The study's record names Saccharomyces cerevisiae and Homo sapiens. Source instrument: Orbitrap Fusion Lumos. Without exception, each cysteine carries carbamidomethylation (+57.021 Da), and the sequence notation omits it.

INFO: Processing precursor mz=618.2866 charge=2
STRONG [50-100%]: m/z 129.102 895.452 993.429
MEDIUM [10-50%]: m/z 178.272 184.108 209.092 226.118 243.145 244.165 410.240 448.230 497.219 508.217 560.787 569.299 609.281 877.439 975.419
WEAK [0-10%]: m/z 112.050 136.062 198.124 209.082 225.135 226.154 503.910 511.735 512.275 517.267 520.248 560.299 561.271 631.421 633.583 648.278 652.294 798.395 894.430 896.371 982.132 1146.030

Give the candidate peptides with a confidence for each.
NKPTEGTPS(ph)PK
Assignment confidence: 98%

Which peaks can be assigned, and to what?
ion	m/z
y1-H2O	129.102
b2-H2O	225.135
b2-NH3	226.118
y2-H2O	226.154
b2	243.145
y2	244.165
y4-H3PO4	410.240
y9-H3PO4++	448.230
y9++	497.219
y4	508.217
y10-H3PO4++	512.275
y10++	561.271
parent-H3PO4++	569.299
y6-H2O	648.278
y8-H3PO4	798.395
b9-H3PO4	894.430
y9-H3PO4	895.452
y8	896.371
y9	993.429

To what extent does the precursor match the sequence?
Since the calculated m/z is 618.2870, the error works out to -0.7 ppm.